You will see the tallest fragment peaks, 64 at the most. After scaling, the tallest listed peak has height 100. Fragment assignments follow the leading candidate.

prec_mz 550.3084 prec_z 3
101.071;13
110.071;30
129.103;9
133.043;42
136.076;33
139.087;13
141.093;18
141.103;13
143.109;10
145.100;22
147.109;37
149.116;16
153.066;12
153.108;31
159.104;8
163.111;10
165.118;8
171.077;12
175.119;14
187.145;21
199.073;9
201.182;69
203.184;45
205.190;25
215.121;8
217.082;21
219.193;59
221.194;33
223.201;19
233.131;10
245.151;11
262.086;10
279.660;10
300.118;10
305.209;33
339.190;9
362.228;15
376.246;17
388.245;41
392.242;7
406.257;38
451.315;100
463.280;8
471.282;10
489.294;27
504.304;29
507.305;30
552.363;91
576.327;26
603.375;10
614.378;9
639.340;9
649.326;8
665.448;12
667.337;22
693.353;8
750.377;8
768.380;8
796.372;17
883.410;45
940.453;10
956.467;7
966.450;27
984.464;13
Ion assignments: 133.043 is imm C(cam); 305.209 is tag ion; 406.257 is b1; 451.315 is y1; 489.294 is b2-H2O; 507.305 is b2; 552.363 is y2; 639.340 is a3; 649.326 is b3-H2O; 665.448 is y3; 667.337 is b3; 750.377 is b4-H2O; 768.380 is b4; 883.410 is b5; 956.467 is a6; 966.450 is b6-H2O; 984.464 is b6
Ranking: {"(+304.21)-TTC(+57.02)TDTLTK(+304.21)": 0.90}
Formula: C55[13C]14H121N17[15N]2O24S
Mass error: +4.3 ppm
Explained intensity: 37%
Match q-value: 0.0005
Measured neutral mass: 1647.903 Da

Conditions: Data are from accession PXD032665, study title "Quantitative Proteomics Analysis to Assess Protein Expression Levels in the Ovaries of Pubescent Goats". The sample was obtained from Capra hircus. Sample conditions: strain: Anhui white goat; material: ovary; itraq mix: prepubertal and pubertal ovaries. Protease: trypsin. What were the spectra measured on? Q Exactive HF.